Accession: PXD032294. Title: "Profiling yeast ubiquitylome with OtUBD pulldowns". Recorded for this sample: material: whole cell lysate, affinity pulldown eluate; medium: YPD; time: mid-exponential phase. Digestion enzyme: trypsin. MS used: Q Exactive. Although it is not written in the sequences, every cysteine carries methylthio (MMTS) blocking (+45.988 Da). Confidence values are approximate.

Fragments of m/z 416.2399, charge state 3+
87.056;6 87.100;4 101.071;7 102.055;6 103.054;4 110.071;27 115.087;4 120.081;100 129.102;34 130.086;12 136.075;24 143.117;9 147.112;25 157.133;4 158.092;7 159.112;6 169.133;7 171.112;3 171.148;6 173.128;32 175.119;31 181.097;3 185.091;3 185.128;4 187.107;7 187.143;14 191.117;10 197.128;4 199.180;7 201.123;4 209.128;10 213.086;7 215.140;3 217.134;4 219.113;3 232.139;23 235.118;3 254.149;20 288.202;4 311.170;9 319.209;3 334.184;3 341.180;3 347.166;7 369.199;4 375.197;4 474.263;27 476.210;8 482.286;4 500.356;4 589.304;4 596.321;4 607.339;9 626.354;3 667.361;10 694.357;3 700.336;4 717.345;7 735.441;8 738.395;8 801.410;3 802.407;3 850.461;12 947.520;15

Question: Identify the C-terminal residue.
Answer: K, that is, lysine.

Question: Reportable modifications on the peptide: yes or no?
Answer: None to report.

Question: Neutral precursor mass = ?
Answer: M = (m/z − 1.00728) × 3 = 1245.698 Da.

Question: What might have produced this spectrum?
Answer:
  VSIPDKAELFK - 99%

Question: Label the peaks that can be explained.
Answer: 120.081 (immonium F), 129.102 (y1-H2O), 474.263 (y8 2+), 147.112 (y1), 947.520 (y8), 130.086 (y1-NH3), 850.461 (y7), 607.339 (y5), 735.441 (y6), 187.107 (b2), 102.055 (immonium E), 159.112 (a2), 341.180 (internal PDK)

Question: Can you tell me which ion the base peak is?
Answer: m/z 120.081: immonium F, the immonium ion of phenylalanine.

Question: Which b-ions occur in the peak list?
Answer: b2.